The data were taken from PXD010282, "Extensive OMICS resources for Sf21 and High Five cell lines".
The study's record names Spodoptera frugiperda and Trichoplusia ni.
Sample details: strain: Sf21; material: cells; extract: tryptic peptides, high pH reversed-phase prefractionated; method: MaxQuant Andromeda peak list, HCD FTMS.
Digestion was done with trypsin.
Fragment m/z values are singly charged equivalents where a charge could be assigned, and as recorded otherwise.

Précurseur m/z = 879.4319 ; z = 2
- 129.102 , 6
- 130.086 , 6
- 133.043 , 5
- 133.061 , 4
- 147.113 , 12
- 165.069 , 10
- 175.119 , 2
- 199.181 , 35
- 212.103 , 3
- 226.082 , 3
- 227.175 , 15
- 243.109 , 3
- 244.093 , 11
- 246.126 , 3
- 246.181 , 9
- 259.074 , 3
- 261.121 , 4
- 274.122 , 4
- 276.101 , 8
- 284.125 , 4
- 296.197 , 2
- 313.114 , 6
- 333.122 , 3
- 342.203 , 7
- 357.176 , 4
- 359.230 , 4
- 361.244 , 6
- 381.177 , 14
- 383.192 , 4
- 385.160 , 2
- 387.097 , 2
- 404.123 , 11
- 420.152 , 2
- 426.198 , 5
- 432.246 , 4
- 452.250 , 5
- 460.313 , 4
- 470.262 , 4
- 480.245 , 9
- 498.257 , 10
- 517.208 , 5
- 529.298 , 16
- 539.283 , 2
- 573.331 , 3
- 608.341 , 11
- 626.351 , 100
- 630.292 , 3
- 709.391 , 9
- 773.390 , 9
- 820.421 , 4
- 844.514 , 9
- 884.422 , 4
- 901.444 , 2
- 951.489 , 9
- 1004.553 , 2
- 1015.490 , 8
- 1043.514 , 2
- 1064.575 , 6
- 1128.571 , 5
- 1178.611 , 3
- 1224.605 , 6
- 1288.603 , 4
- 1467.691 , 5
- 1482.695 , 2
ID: IIDQC[+57.0215]LNQM[+15.9949]PPGEVK [confident]
Modified residues: carbamidomethylation on C5 and oxidation on M9; Calculated monoisotopic mass: 1756.8488 Da; Error: +0.3 ppm; Matched intensity: 79%; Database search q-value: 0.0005; Order taken from the database: G12-E13
Fragment assignments: 626.351 = y6, 199.181 = a2, 529.298 = y5, 227.175 = b2, 381.177 = internal-PPGE, 147.113 = y1, 244.093 = internal-DQ, 608.341 = y6-H2O, 404.123 = internal-DQC[+57.0215], 480.245 = internal-PPGEV, 246.181 = y2, 951.489 = y9-CH4SO, 773.390 = y7, 709.391 = y7-CH4SO, 276.101 = internal-QM[+15.9949], 1015.490 = y9, 342.203 = b3, 129.102 = y1-H2O, 1064.575 = y10-CH4SO, 130.086 = y1-NH3, 1224.605 = y11-CH4SO, 133.043 = immonium C(cam), 517.208 = internal-IDQC[+57.0215], 452.250 = b4-H2O, 1467.691 = y13-CH4SO, 1128.571 = y10, 284.125 = internal-PGE, 432.246 = y4, 383.192 = internal-PGEV, 274.122 = internal-C[+57.0215]L, 357.176 = internal-IDQ, 470.262 = b4, 1288.603 = y11, 884.422 = y8-NH3, 630.292 = b5, 246.126 = internal-C[+57.0215]L-CO, 243.109 = internal-NQ, 901.444 = y8